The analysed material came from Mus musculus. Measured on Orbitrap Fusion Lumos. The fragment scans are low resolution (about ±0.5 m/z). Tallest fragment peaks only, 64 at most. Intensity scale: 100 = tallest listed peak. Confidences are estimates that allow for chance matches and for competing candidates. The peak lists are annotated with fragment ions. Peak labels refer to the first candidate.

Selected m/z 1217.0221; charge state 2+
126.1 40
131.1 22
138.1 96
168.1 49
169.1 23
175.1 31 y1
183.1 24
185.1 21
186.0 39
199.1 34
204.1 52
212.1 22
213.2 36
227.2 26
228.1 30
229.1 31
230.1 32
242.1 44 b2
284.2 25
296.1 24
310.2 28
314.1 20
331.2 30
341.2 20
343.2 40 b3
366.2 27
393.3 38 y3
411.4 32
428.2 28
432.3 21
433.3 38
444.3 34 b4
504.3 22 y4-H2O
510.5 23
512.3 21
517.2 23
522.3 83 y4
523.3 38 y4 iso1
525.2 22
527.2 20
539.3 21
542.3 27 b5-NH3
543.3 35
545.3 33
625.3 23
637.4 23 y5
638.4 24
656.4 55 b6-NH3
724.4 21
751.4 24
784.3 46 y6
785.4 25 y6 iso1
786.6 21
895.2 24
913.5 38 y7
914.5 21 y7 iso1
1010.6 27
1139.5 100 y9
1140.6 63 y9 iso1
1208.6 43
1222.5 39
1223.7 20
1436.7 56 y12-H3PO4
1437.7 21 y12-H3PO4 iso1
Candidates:
* LQTTDNLLPMS[+79.9663]PEEFDEMSR (confidence 0.99)
Modifications: phosphorylation on S11
Elemental formula: C99H158N25O40PS2
Mass error: +0.8 ppm
Share of listed intensity explained: 38%
Bond coverage: 10 of 19
Source protein: Signal transducer and activator of transcription 1 (Stat1, P42225)
Organism: Mus musculus
Precursor neutral mass: 2432.030 Da